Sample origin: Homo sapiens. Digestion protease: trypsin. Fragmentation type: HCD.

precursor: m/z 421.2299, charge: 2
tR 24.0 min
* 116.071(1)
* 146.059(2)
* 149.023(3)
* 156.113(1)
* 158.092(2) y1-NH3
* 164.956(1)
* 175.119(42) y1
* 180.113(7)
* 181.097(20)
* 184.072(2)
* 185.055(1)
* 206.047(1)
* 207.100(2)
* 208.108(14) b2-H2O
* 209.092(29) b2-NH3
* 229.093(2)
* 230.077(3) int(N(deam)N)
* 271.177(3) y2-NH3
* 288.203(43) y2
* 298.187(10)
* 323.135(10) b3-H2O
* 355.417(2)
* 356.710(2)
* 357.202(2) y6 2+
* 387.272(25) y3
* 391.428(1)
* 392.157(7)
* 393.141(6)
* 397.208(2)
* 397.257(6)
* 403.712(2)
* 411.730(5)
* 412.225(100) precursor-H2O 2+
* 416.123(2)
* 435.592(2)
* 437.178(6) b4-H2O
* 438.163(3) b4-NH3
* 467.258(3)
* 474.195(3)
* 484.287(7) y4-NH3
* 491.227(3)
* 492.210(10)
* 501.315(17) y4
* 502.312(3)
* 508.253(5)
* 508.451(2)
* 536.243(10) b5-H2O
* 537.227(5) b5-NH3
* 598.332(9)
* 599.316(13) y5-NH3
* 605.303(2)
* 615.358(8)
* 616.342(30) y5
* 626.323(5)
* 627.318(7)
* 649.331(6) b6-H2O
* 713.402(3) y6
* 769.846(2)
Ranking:
1) QPN(deam)NVIR: fairly confident, 95%
Elemental formula: C35H60N12O12 | Theoretical neutral mass: 840.4454 Da | Intensity explained: 71% | Backbone bonds with an ion: 6 of 6 | Protein match: SUZ RNA-binding domain-containing (SZRD1, Q7Z422) | Residues: 131-137 | Neutral mass: 840.445 Da | Residues whose order the peaks leave open: none